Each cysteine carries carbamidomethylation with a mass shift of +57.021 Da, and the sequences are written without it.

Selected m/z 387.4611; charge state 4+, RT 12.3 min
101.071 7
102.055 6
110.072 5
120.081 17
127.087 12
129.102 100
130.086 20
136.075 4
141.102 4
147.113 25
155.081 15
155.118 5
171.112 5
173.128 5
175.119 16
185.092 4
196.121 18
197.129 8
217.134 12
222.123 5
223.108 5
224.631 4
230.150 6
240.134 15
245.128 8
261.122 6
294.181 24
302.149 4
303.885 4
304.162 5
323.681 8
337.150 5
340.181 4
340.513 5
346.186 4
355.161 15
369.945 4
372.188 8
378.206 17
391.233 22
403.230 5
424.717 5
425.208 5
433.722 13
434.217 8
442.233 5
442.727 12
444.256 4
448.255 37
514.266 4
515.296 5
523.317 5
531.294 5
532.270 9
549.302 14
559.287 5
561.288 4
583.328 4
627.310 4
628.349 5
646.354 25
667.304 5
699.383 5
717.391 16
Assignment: QKDQTTKAPTGPFK, very strong
PTMs: none
Elemental formula: C68H111N19O22
Precursor error: +0.1 ppm
Cleavages seen: 8 of 13
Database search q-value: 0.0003
Protein match: Tropomodulin-1 (TMOD1, P28289)
Protein positions: 50-63
Organism: Homo sapiens
Order not fixed by the main ion series: Q1-D3, Q4-K7
Marked peaks: 101.07 a1, 120.08 b2-H2O++, 127.09 internal GP-CO, 129.10 y1-H2O, 130.09 y1-NH3, 147.11 y1, 155.08 internal GP, 196.12 y3++, 217.13 internal PF-CO, 224.63 y4++, 230.15 internal TK, 240.13 b2-NH3, 245.13 internal PF, 294.18 y2, 302.15 internal GPF, 323.68 y6++, 355.16 b3-NH3, 372.19 b3, 391.23 y3, 442.23 b8-H2O++, 442.73 b8-NH3++, 448.26 y4, 531.29 y5-H2O, 532.27 y5-NH3, 549.30 y5, 628.35 y6-H2O, 646.35 y6, 699.38 y7-H2O, 717.39 y7

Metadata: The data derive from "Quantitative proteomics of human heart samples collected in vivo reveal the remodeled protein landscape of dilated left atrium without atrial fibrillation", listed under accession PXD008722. The origin of the sample is Homo sapiens. The sample: material: right atrium biopsy; clinical group: mitral valve regurgitation; fraction: 6. Peptides were produced with trypsin as the protease. The measurements used Q Exactive as the mass spectrometer and HCD for fragmentation.